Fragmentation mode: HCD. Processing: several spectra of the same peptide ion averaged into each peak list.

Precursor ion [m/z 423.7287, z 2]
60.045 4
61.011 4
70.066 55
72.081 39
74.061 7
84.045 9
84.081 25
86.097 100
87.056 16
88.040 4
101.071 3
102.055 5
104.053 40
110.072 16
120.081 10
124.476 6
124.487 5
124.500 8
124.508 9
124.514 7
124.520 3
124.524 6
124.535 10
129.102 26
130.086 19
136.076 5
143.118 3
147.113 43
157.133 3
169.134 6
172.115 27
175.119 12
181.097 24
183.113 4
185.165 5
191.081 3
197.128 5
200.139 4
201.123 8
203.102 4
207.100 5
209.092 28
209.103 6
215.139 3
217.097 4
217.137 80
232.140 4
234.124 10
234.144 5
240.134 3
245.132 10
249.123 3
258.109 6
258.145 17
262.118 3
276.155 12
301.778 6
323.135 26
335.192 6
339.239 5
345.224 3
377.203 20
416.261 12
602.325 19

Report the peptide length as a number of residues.
The peptide is 8 residues long.

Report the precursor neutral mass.
First m/z − 1.00728, then × 2: 845.443 Da.

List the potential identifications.
1. MLGEAIGR - high, 99%

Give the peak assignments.
84.045 [immonium E-H2O], 86.097 [immonium L/I], 102.055 [immonium E], 104.053 [immonium M], 175.119 [y1], 217.137 [a2], 232.140 [y2], 245.132 [b2], 258.109 [int(GEA)], 345.224 [y3], 416.261 [y4], 602.325 [y6]

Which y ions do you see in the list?
y1, y2, y3, y4 and y6.

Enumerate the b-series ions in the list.
b2.